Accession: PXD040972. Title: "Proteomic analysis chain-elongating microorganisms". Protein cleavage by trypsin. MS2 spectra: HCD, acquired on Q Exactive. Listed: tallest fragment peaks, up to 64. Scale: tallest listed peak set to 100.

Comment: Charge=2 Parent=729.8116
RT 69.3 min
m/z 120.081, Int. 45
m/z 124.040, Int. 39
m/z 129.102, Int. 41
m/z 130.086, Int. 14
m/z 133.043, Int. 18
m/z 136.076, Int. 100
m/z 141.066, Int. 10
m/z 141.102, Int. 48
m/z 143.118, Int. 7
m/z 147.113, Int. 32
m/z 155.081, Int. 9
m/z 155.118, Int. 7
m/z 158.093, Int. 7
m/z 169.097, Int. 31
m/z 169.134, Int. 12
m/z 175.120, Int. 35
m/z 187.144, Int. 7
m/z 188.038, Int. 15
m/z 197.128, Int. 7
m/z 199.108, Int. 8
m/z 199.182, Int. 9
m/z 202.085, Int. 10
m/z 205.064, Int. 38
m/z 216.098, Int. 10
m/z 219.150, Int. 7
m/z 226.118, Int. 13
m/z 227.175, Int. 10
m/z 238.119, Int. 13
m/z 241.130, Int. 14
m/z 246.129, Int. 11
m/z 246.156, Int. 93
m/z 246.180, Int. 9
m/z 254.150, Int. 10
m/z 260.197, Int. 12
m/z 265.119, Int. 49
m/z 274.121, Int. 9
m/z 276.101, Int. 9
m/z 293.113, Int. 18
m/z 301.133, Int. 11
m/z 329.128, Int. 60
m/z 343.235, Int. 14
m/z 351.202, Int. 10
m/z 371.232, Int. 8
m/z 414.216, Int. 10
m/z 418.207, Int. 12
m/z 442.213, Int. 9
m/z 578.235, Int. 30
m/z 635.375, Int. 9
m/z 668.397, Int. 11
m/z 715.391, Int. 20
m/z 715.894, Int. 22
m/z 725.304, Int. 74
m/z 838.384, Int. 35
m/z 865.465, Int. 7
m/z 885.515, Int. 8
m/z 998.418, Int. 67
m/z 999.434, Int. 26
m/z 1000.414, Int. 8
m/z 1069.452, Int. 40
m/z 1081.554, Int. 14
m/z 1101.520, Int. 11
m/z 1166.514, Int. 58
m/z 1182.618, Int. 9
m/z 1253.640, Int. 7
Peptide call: YEPAC[Carbamidomethyl]IFC[Carbamidomethyl]GDAR (prob. 99%)
Modified residues: carbamidomethylation on C5 and carbamidomethylation on C8
Elemental formula: C62H91N17O20S2
Calculated mass: 1457.6068 Da
Precursor error: +1.3 ppm
Share of listed intensity explained: 59%
Bond coverage: 9 of 11
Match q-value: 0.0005
Order taken from the database: Y1-E2, G9-D10
Marked peaks: 120.081 immonium F, 133.043 immonium C(cam), 136.076 immonium Y, 141.102 int. PA-CO, 158.093 y1-NH3, 169.097 int. PA, 175.120 y1, 246.129 int. C[Carbamidomethyl]I-CO, 246.156 y2, 265.119 a2, 274.121 int. C[Carbamidomethyl]I, 293.113 b2, 329.128 int. PAC[Carbamidomethyl], 418.207 y4, 442.213 int. PAC[Carbamidomethyl]I, 578.235 y5, 725.304 y6, 838.384 y7, 998.418 y8, 1069.452 y9, 1166.514 y10